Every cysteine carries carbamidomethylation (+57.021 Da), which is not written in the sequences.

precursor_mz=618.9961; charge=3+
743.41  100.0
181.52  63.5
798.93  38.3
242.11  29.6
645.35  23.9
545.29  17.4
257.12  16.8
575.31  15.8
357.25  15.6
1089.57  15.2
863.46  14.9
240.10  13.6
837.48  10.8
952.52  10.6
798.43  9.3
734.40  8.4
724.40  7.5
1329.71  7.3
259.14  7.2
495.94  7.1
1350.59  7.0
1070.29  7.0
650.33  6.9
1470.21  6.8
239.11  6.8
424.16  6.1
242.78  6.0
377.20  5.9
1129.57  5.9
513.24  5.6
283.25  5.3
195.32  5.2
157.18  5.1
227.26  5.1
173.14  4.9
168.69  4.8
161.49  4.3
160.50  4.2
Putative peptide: (+42.01)-AQQPVTVHDLYGFPIK (0.99)
Molecular formula: C87H131N21O24
Monoisotopic mass: 1853.9676 Da
Error: -0.6 ppm
Share of listed intensity explained: 58%
Backbone bonds with an ion: 8 of 15
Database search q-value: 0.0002
From protein: RabGAP/TBC protein (CHLREDRAFT_195581, A0ABF7PHG5)
Taxon: Chlamydomonas reinhardtii
Observed mass: 1853.966 Da
What each peak is:
ion	m/z
y3	357.25
y6	724.40
y7	837.48
y8	952.52
y9	1089.57
y9++	545.29
y11++	645.35
y13++	743.41
y13+++	495.94
b2	242.11
y13-H2O++	734.40
y14-H2O++	798.43
y14-NH3++	798.93
int(QQ)	257.12

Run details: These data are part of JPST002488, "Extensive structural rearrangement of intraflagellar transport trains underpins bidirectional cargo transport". The analysed material came from Chlamydomonas reinhardtii. Sample details: strain: CC-4422 (dhc1b-3, mt+); genotype: dhc1b-3 temperature-sensitive dynein-2 heavy chain mutant; material: cilia; treatment: 34 °C for 10 hours, in situ DSSO cross-linking; medium: Tris-acetate-phosphate (TAP); extract: DSSO cross-linked peptides, size exclusion chromatography fraction; fraction: SEC C4. Enzyme used for proteolysis: trypsin. The peptides were measured on Orbitrap Eclipse.